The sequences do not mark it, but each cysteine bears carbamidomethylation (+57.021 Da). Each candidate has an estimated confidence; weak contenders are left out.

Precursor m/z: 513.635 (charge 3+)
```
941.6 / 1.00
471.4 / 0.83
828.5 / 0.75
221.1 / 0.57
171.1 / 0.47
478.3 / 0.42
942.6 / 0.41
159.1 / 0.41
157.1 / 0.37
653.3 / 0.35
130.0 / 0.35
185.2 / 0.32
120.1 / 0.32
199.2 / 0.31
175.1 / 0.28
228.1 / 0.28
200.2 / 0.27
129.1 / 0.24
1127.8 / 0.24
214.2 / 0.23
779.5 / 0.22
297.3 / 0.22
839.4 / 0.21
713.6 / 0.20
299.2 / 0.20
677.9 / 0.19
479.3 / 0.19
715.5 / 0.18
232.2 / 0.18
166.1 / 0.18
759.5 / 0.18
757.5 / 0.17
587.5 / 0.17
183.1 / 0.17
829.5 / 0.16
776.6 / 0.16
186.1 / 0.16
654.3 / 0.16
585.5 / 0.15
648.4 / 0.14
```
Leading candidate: LANISVPEKAEVIR
Confidence in the match: 0.99
PTMs: none | Calculated mass: 1537.8828 Da | Matched intensity: 37% | Bond coverage: 8 of 13 | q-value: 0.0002 | Protein match: NADH-quinone oxidoreductase subunit C/D (nuoC, P57254) | Neutral mass: 1537.883 Da | Order taken from the database: S5-V6, P7-E8, A10-I13
Annotation:
157.1: a2+ or y1-H2O+
175.1: y1+
185.2: b2+
299.2: b3+
471.4: y8++
587.5: y5+
677.9: y12++
713.6: y13++
715.5: y6+
941.6: y8+
942.6: y8+ iso1
1127.8: y10+

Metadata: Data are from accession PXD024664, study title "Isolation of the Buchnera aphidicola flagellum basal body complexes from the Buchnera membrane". Sampled organism(s): Buchnera aphidicola str. APS (Acyrthosiphon pisum). Buchnera cells isolated from pea aphids, lysed (lysozyme, EDTA, Triton, DNase), pH 10, 5000g spins, 30,000g pellet in TET buffer; SDS-PAGE bands excised; C18 nanoLC-MS/MS on Orbitrap Fusion, HCD; SEQUEST/Proteome Discoverer. Conditions of this sample: strain: APS (symbiont of Acyrthosiphon pisum); material: Buchnera cells isolated from pea aphids; host: Acyrthosiphon pisum line LSR1, 4th instar. Digestion protease: trypsin. Tandem mass spectra were obtained on Orbitrap Fusion. Fragment m/z values are accurate only to about 0.5.